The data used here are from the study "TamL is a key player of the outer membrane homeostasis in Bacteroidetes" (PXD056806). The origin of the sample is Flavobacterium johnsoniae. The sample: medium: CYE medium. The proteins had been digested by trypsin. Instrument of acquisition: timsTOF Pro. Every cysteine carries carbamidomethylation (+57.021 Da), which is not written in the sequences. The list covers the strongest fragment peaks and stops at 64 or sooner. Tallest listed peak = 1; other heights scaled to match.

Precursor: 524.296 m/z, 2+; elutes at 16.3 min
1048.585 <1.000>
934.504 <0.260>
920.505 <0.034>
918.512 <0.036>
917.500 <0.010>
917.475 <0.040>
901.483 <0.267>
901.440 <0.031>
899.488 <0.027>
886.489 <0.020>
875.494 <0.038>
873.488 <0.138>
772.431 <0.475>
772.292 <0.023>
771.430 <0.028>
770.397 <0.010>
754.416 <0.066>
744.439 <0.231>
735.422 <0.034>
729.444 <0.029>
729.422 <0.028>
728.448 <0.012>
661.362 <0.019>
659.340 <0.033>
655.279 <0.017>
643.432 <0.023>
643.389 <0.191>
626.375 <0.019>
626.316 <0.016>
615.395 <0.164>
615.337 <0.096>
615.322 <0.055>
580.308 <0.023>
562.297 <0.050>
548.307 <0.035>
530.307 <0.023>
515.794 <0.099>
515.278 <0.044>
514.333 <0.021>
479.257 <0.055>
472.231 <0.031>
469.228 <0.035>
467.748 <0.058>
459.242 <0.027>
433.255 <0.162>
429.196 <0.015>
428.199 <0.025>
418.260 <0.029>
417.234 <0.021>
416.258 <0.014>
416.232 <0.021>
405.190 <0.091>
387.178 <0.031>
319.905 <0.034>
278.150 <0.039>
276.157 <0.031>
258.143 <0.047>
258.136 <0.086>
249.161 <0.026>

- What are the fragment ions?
  276.157 is y2+; 615.337 is y5+; 771.430 is y6+; 934.504 is y7+; 467.748 is y7++; 433.255 is b3+; 530.307 is b4+; 643.389 is b5+; 772.431 is b6+; 901.483 is b7+; 258.143 is y2-H2O+; 917.475 is y7-NH3+; 459.242 is y7-NH3++; 416.232 is b3-NH3+; 626.375 is b5-NH3+; 754.416 is b6-H2O+; 249.161 is a2+; 615.395 is a5+; 744.439 is a6+; 469.228 is int(PIEE)

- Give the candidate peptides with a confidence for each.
  LYRPIEEK
Confidence: high

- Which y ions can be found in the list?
  y2, y5, y6 and y7.

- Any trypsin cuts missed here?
  None.

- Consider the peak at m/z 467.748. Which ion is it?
  The peak at m/z 467.748 is y7++: the last 7 residues (YRPIEEK), charge 2+.

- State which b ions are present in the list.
  b3, b4, b5, b6 and b7.